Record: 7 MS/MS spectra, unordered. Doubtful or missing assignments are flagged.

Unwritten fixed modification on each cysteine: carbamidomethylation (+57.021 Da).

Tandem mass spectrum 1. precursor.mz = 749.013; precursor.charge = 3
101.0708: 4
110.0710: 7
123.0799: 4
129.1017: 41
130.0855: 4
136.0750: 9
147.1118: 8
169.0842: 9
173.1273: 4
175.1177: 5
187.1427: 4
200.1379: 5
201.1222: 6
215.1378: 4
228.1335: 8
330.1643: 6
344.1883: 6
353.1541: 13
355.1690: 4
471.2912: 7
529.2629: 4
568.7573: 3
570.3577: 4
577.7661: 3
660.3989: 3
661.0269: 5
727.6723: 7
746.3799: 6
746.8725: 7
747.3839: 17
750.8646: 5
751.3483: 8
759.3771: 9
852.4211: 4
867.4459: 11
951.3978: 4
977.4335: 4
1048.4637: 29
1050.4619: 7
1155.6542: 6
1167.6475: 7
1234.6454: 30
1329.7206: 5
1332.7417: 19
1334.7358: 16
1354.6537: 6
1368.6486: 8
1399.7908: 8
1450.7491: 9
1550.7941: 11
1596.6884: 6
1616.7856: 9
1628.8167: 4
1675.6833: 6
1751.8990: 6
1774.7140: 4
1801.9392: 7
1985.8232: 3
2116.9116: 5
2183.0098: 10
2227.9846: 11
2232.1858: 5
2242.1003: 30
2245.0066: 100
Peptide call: none found

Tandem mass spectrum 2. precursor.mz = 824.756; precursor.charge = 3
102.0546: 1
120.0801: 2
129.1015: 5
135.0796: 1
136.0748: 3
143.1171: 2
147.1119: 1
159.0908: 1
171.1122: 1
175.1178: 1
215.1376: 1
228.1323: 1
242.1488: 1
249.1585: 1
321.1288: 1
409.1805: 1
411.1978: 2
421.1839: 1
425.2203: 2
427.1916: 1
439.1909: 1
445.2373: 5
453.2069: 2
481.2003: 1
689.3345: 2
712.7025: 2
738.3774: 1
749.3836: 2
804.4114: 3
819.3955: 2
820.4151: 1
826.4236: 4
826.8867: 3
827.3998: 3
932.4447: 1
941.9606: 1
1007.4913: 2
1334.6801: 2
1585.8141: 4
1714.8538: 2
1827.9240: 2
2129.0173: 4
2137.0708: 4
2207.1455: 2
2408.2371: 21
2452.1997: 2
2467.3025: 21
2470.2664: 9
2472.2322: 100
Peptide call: GLGLDDALEPRQASQGM[+15.9949]VGQLAAR at M+3
Match confidence: 75%
Also possible: another sequence or form (25%)
Peak identities: 102.0546 -> Imm-E | 143.1171 -> a2 | 171.1122 -> b2 | 175.1178 -> y1 | 228.1323 -> b3 | 1007.4913 -> y19++ | 1585.8141 -> y15 | 1714.8538 -> y16 | 1827.9240 -> y17 | 2129.0173 -> y20

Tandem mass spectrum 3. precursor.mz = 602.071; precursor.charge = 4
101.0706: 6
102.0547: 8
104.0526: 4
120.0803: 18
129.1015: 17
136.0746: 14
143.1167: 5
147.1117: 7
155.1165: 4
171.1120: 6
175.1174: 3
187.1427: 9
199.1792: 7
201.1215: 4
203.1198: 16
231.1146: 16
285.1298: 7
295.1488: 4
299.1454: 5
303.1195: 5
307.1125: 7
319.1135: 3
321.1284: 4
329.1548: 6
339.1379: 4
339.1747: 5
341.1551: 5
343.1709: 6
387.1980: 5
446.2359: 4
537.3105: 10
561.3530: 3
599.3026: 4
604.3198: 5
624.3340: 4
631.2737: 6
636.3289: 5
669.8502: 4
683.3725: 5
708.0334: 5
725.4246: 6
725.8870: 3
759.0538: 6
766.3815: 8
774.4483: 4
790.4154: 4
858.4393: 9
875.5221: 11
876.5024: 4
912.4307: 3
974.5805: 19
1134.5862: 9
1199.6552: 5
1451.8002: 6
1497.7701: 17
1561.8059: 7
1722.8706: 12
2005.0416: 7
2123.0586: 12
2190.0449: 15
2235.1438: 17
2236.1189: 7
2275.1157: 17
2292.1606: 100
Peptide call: no confident match

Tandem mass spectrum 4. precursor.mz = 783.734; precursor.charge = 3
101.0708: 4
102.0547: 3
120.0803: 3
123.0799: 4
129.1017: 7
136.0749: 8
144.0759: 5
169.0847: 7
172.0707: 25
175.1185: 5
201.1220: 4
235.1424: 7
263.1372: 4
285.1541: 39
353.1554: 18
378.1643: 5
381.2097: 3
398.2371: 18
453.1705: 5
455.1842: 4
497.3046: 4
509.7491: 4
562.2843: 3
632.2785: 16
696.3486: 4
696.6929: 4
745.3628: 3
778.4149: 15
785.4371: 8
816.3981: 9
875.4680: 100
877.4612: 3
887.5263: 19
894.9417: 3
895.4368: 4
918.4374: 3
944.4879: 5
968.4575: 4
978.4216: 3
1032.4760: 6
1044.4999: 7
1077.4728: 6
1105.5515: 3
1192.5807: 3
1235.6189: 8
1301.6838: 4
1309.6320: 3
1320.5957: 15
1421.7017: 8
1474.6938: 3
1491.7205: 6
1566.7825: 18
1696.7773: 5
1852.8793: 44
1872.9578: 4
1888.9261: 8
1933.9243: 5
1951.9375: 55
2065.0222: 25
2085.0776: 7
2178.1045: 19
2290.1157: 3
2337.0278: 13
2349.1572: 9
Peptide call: [+43.0058]-QLIVGVNKM[+15.9949]DSTEPPYSQKR
Match confidence: 90%
Also possible: nothing close
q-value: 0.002
Peak identities: 101.0708 -> Imm-Q | 102.0547 -> Imm-E | 136.0749 -> Imm-Y | 144.0759 -> a1 | 172.0707 -> b1 | 175.1185 -> y1 | 285.1541 -> b2 | 381.2097 -> b3-NH3 | 398.2371 -> b3 | 497.3046 -> b4 | 778.4149 -> y6 | 875.4680 -> y7 | 1105.5515 -> y9 | 1192.5807 -> y10 | 1696.7773 -> y14 | 1852.8793 -> y16 | 1933.9243 -> y17-H2O | 1951.9375 -> y17 | 2065.0222 -> y18 | 2178.1045 -> y19 | 2349.1572 -> precursor

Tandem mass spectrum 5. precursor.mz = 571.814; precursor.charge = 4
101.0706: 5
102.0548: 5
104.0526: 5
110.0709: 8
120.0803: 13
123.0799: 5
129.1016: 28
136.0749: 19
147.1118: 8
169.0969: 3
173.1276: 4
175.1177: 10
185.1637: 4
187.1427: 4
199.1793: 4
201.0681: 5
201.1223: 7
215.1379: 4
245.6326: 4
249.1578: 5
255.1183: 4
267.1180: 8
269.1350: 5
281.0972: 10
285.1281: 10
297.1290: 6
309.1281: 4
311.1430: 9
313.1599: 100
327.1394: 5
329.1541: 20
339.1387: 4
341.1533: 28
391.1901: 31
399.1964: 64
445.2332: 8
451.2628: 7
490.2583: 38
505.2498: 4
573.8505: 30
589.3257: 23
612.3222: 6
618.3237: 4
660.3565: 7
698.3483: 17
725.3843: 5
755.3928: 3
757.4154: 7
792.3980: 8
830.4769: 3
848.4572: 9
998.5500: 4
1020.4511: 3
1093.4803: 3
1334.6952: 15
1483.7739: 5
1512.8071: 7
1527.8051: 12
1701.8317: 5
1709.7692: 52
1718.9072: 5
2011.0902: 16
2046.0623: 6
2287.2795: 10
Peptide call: LCK[+68.0262]EVPNYKLITPAVVSER
Match confidence: 30%
Also possible: another sequence or form (70%)
Peak identities: 102.0548 -> Imm-E | 136.0749 -> Imm-Y | 175.1177 -> y1 | 245.6326 -> y4++ | 391.1901 -> y3 | 490.2583 -> y4 | 589.3257 -> y5 | 660.3565 -> y6 | 698.3483 -> b5 | 757.4154 -> y7 | 848.4572 -> b14++ | 1527.8051 -> b12 | 2011.0902 -> y17

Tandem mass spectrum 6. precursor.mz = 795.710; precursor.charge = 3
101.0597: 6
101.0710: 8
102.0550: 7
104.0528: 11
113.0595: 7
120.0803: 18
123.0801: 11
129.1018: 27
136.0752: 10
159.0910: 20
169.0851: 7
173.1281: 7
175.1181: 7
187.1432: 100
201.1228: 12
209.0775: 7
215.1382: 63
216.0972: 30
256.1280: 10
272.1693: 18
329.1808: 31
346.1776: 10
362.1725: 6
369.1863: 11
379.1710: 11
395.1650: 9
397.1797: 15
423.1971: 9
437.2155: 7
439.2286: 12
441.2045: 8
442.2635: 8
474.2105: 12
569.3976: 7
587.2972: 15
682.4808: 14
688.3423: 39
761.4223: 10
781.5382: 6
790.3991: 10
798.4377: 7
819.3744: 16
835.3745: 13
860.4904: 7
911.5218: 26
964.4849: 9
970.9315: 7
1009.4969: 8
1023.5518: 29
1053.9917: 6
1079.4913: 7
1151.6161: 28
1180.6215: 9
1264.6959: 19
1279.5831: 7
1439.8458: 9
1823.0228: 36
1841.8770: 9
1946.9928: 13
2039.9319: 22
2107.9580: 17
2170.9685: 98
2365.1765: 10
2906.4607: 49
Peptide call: none found

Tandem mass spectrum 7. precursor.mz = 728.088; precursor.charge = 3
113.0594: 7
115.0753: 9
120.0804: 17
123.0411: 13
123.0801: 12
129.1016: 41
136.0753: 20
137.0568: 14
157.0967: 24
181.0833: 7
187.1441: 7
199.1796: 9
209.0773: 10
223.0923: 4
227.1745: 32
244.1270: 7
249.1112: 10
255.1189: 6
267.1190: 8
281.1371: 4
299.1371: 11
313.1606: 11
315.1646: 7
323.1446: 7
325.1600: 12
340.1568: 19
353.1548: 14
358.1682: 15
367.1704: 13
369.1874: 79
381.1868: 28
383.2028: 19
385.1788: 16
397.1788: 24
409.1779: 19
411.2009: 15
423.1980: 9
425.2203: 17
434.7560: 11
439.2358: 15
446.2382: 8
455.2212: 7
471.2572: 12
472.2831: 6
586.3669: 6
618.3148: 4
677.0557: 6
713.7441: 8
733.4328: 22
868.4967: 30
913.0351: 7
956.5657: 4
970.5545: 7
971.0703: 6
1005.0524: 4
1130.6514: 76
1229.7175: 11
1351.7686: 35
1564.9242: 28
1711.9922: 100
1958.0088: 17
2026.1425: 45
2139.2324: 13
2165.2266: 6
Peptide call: [+43.0058]-LSNIFVIGKGNKPWISLPR
Match confidence: 35%
Also possible: another sequence or form (65%)
Peak identities: 120.0804 -> Imm-F | 129.1016 -> a1 | 157.0967 -> b1 | 244.1270 -> b2 | 315.1646 -> int SNI | 340.1568 -> b3-H2O | 358.1682 -> b3 | 434.7560 -> y7++ | 471.2572 -> b4 | 472.2831 -> y4 | 618.3148 -> b5 | 733.4328 -> y13++ | 868.4967 -> y7 | 913.0351 -> y16++ | 1005.0524 -> y18-NH3++ | 1564.9242 -> y14 | 1711.9922 -> y15 | 2026.1425 -> y18

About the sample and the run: Species listed for the study: Homo sapiens and Mus musculus. Polysome or detergent-resistant aggregate proteins precipitated with methanol-chloroform, reduced, alkylated and trypsin digested in urea. Peptides were separated by nanoLC on a C18 EASY-Spray column and analysed by data-dependent MS/MS on a Q Exactive Plus or Orbitrap Elite. Digestion: trypsin. The software merged each recognised isotope cluster into one peak at charge 1.